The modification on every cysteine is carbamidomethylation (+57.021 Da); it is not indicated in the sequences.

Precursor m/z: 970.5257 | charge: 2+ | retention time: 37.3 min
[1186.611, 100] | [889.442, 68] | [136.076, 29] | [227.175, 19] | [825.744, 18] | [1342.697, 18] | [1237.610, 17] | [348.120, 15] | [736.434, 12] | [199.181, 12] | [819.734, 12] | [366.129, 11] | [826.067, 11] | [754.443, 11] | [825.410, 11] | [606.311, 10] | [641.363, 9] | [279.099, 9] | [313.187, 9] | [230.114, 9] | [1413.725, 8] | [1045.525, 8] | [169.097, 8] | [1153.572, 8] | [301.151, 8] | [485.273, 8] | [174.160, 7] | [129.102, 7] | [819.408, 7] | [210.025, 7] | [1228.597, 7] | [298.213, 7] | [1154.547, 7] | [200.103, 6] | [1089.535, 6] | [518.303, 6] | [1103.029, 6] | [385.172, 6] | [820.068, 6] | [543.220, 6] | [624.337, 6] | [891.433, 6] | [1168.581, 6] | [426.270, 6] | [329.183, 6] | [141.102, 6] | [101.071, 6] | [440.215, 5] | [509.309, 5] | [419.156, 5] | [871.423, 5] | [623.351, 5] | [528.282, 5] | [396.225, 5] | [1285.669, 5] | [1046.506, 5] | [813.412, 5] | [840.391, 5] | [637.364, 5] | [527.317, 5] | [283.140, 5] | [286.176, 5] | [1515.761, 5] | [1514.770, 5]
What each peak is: 606.311: y6 | 889.442: y8 +PW | 1186.611: y11 +PSI | 1285.669: y12 +V | 1342.697: y13 +G | 1413.725: y14 +A | 1514.770: y15 +T | 227.175: b2 +IL | 298.213: b3 +A | 426.270: b4 +Q | 527.317: b5 +T | 754.443: b8 +AGV | 129.102: y1-H2O | 871.423: y8-H2O | 1168.581: y11-H2O | 813.412: y16-NH3++ | 509.309: b5-H2O | 637.364: b7-H2O | 736.434: b8-H2O | 199.181: a2 | 200.103: internal AQ | 230.114: internal QT | 283.140: internal AQT-H2O | 301.151: internal AQT | 313.187: internal LAQ | 329.183: internal TAGV | 543.220: internal PWSGD | 101.071: imm(Q) | 1515.761: y15 isotope
Rank 1: ILAQTAGVPSIPWSGDSLK - very high, 99%
Elemental formula: C88H142N22O27
Calculated monoisotopic mass: 1939.0415 Da
Precursor mass error: -2.4 ppm
Bonds covered: 9 of 18
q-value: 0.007
Stretches of unproven order: P9-I11, P12-W13, S14-K19

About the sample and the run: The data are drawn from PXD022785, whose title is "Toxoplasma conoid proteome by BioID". The sample derives from Toxoplasma gondii RH. Sample conditions: strain: RH Δku80 TATi; material: tachyzoites; treatment: biotin; dose: 150 µM; time: 24 h; medium: ED1 medium in human foreskin fibroblasts; extract: streptavidin pulldown. The digest was prepared with trypsin. Instrument of acquisition: Q Exactive.